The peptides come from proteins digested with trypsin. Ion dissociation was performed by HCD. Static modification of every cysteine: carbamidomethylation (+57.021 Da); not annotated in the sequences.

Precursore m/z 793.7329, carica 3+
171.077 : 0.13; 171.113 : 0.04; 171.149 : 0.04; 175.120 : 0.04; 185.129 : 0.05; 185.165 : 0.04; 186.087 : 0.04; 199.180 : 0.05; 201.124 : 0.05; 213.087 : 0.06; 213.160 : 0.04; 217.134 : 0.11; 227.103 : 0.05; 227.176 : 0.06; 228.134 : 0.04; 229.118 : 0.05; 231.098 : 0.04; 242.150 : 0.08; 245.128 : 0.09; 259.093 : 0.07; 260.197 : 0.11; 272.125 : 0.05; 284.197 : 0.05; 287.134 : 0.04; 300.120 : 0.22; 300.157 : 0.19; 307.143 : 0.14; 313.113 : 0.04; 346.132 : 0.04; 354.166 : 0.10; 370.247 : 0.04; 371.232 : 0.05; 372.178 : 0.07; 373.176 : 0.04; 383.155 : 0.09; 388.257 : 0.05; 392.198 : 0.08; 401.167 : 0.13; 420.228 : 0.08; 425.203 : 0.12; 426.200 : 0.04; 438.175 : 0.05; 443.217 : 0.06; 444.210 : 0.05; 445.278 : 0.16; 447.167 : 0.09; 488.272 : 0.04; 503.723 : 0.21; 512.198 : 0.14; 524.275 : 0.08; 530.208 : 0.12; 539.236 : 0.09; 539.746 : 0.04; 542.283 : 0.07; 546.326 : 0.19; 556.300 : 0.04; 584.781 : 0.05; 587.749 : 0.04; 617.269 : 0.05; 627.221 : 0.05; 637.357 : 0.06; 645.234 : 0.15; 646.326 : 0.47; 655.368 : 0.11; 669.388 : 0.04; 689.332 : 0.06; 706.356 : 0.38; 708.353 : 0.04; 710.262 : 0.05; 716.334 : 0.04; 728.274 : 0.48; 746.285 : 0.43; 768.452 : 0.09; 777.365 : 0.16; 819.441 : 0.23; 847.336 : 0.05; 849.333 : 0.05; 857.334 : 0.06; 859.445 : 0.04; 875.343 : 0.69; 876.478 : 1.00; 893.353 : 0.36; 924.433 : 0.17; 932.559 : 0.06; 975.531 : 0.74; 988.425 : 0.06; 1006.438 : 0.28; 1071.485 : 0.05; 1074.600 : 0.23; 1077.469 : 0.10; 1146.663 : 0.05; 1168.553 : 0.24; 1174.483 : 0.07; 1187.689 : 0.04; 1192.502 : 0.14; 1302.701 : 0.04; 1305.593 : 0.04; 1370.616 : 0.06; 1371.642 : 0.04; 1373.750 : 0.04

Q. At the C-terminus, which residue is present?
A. K (lysine).

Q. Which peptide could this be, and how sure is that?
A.
  EELAVLLLQSDPFFMPEICK | 0.90

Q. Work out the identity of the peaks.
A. a2 at 231.098, b2 at 259.093, y2 at 307.143, b3-18 at 354.166, b3 at 372.178, y3 at 420.228, b4-18 at 425.203, b4 at 443.217, b5-18 at 524.275, b5 at 542.283, y9(2+) at 584.781, b6-18 at 637.357, y5 at 646.326, b6 at 655.368, b7 at 768.452, y6 at 777.365, y7 at 924.433, y9 at 1168.553, y11 at 1370.616

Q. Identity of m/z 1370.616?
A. m/z 1370.616 = y11; the last 11 residues (SDPFFMPEICK), charge 1+.